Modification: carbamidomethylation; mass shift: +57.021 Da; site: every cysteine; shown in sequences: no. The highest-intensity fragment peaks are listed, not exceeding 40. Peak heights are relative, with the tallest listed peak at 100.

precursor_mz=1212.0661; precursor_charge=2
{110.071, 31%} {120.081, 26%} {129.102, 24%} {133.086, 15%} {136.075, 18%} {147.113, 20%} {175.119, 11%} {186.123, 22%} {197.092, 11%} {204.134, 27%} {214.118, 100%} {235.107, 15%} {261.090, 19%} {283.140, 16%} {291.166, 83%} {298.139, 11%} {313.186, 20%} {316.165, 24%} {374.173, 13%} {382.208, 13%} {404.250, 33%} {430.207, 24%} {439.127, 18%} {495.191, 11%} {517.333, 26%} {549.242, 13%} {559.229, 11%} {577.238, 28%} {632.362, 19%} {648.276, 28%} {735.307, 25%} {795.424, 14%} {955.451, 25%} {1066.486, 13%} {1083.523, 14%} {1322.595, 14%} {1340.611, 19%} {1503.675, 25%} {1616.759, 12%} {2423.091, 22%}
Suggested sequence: VNVSFMELYQEQCYDLLSGK - 0.99
Mods: only the fixed ones | Formula: C107H163N25O35S2 | Theoretical neutral mass: 2422.1185 Da | Mass error: -0.3 ppm | Share of listed intensity explained: 72% | Cleavages seen: 14 of 19 | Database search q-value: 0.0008 | Observed mass: 2422.118 Da | Order not shown by the fragments: V1-N2, S4-E7, Q10-E11
Annotation:
  214.118 b2
  291.166 y3
  404.250 y4
  204.134 y2
  517.333 y5
  120.081 immonium F
  955.451 y8
  1503.675 y12
  129.102 y1-H2O
  186.123 a2
  147.113 y1
  313.186 b3
  632.362 y6
  1340.611 b11
  261.090 ME internal
  439.127 CYD internal
  136.075 immonium Y
  235.107 SF internal
  1083.523 b9
  1322.595 b11-H2O
  795.424 y7
  374.173 MEL internal
  382.208 b4-H2O
  1066.486 b9-NH3
  1616.759 y13
  495.191 SFME internal
  197.092 b2-NH3

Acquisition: The study's record names Spodoptera frugiperda and Trichoplusia ni. The sample: strain: Sf21; material: cells; extract: tryptic peptides, high pH reversed-phase prefractionated; method: MaxQuant Andromeda peak list, HCD FTMS. The digesting enzyme was trypsin. Multiply charged fragments may be listed at their singly charged m/z, since the data were charge-deconvoluted.